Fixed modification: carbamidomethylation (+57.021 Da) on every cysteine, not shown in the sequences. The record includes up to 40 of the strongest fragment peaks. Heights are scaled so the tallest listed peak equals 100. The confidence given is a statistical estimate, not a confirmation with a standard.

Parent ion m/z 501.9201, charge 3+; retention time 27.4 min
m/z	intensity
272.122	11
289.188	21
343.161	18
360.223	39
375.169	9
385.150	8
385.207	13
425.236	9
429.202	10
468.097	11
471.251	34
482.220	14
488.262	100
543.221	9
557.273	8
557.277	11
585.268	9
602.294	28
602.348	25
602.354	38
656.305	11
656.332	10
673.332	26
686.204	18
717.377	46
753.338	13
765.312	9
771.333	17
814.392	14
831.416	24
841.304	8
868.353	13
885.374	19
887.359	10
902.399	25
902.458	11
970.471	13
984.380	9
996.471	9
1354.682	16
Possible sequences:
1) MKDLNANDLEAAAK - 0.50
2) MKDLNANDIEAAAK - 0.50
The I/L forms fit the peaks equally well.
Precursor neutral mass: 1502.738 Da
Explained peaks for the leading candidate:
- int(EAA), 272.12
- y3, 289.19
- int(DLN), 343.16
- y4, 360.22
- b3, 375.17
- int(LEAA), 385.21
- y5-H2O, 471.25
- b5-NH3, 585.27
- b5, 602.29
- y6, 602.35
- b6-NH3, 656.31
- b6, 673.33
- y7, 717.38
- y8-NH3, 814.39
- y8, 831.42
- b8-NH3, 885.37
- b8, 902.40
- y9, 902.46
- y13-H2O, 1354.68

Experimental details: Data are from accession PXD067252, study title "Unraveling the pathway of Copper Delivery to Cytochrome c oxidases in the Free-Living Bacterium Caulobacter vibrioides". Sample organism: Caulobacter vibrioides NA1000. Sample conditions: strain: NA1000; material: whole cells. Proteolysis: trypsin. Acquired on timsTOF Pro.